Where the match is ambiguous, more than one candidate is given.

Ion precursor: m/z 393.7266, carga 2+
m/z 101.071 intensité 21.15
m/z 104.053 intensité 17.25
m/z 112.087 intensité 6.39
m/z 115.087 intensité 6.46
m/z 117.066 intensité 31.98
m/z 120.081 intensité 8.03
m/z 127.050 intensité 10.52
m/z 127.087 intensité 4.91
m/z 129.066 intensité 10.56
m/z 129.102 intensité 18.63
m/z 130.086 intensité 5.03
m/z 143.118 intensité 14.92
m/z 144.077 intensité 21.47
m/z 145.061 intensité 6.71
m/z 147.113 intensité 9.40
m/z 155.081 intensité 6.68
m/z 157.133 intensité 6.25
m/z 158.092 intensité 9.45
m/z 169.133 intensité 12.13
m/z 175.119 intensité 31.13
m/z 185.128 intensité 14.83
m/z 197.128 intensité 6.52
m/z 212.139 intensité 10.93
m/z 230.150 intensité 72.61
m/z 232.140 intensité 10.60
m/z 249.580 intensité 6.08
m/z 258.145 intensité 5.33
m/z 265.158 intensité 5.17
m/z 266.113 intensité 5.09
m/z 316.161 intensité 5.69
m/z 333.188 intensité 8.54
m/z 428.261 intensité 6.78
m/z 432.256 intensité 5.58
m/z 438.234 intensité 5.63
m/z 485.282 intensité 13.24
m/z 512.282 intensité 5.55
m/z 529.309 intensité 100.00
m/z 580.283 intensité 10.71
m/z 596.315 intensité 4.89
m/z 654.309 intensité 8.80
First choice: [+57.0215]-SIPVSAR
How sure: fairly high
Mods: carbamidomethylation on the N-terminus | Calculated mass: 785.4396 Da | Matched intensity: 55% | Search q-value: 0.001 | Order not fixed by the main ion series: S5-A6
Peak labels: 175.119 -> y1 +R, 333.188 -> y3 +SA, 432.256 -> y4 +V, 529.309 -> y5 +P, 265.158 -> y5++, 145.061 -> b1 +[+57.0215]-S, 258.145 -> b2 +I, 158.092 -> y1-NH3, 316.161 -> y3-NH3, 512.282 -> y5-NH3, 117.066 -> a1, 230.150 -> a2, 169.133 -> int PV-CO, 197.128 -> int PV, 112.087 -> imm R-NH3

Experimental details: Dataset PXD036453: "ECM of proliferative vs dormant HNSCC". Species in the dataset: Homo sapiens and Mus musculus. The proteins underwent trypsin digestion. Acquisition instrument: LTQ Orbitrap Velos.